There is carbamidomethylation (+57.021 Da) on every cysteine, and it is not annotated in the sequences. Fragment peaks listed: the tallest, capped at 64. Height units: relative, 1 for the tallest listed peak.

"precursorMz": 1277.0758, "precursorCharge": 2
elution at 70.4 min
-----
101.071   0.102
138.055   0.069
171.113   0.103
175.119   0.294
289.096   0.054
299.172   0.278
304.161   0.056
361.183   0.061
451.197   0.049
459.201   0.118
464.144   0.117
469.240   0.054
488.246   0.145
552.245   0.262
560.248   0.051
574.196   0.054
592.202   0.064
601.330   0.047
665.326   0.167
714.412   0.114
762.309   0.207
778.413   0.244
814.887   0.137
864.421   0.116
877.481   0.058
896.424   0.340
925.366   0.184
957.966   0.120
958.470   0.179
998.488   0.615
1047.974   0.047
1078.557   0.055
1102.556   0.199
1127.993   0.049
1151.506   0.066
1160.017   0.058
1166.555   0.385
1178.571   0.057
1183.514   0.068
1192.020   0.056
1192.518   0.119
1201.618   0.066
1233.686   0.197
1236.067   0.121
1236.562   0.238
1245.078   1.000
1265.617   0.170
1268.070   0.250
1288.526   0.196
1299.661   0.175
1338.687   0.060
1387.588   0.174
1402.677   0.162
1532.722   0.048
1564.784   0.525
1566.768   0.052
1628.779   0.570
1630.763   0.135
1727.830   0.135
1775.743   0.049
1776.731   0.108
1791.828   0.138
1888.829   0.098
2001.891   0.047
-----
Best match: AVQCTSDYPEHVCEVLLTM(+15.99)ER, firm, 99%
Chemical formula: C106H169N29O38S3 | Error: +1.0 ppm | Explained intensity: 75% | Bond coverage: 16 of 20 | Source protein: Spliceosome associated factor 3, U4/U6 recycling protein (SART3, Q15020) | Location: 534-554 | Species: Homo sapiens | Stretches of unproven order: A1-V2, S6-D7, P9-E10, C13-E14
Matched peaks: 175.119: y1; 304.161: y2; 451.197: y3; 552.245: y4; 665.326: y5; 778.413: y6; 877.481: y7; 1166.555: y9; 1265.617: y10; 1402.677: y11; 1628.779: y13; 814.887: y13++; 1791.828: y14; 896.424: y14++; 1047.974: y17++; 1127.993: y18++; 1192.020: y19++; 171.113: b2; 299.172: b3; 459.201: b4; 560.248: b5; 762.309: b7; 925.366: b8; 1288.526: b11; 1387.588: b12; 1775.743: b15; 1888.829: b16; 2001.891: b17; 488.246: y4-CH4SO; 601.330: y5-CH4SO; 714.412: y6-CH4SO; 1102.556: y9-CH4SO; 1201.618: y10-CH4SO; 1338.687: y11-CH4SO; 1564.784: y13-CH4SO; 864.421: y14-CH4SO++; 1160.017: y19-CH4SO++; 1183.514: y19-NH3++; 1245.078: p-CH4SO++; 1268.070: p-H2O++; 289.096: int(QC); 464.144: int(CTSD); 101.071: imm(Q); 1192.518: y19++ isotope

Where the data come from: The sample derives from Homo sapiens. The sample: material: bladder tissue; method: LC-MS/MS, Q Exactive HF. Protease: trypsin. MS/MS fragmentation: HCD.